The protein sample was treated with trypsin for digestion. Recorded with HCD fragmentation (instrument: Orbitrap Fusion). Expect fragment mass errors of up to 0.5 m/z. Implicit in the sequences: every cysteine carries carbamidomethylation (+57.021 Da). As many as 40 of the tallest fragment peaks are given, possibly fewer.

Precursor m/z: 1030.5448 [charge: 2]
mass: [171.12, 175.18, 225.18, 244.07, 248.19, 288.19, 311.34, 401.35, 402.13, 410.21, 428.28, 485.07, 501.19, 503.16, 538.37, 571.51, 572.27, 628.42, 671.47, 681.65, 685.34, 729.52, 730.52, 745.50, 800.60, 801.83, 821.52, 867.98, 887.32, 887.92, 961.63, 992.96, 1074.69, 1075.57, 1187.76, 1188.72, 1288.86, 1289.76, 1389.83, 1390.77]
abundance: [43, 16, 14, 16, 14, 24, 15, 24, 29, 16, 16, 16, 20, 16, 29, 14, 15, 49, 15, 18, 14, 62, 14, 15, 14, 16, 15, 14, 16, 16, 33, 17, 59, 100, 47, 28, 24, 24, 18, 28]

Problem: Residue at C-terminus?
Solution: Arginine [R].

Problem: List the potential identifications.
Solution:
1) VAVGTQDTTINCATGGLLIR (0.99)

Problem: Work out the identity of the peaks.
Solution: b2+ 171.12; y1+ 175.18; y2+ 288.19; y3+ 401.35; b5-H2O+ 410.21; b5+ 428.28; b6-H2O+ 538.37; y5+ 571.51; y6+ 628.42; b7+ 671.47; y7+ 729.52; y7+ 13C 730.52; y8+ 800.60; y10+ 1074.69; y11+ 1187.76; y11+ 13C 1188.72; y12+ 1288.86; y12+ 13C 1289.76; y13+ 1389.83

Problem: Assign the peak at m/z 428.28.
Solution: m/z 428.28 represents b5+, namely the first 5 residues (VAVGT), charge 1+.

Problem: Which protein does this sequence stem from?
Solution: Putative aliphatic sulfonates-binding protein (TK0001_2368, A0A2N9AP82), residues 36 to 55; number of other genes with the same peptide: 2.

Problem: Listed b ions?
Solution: b2, b5 and b7.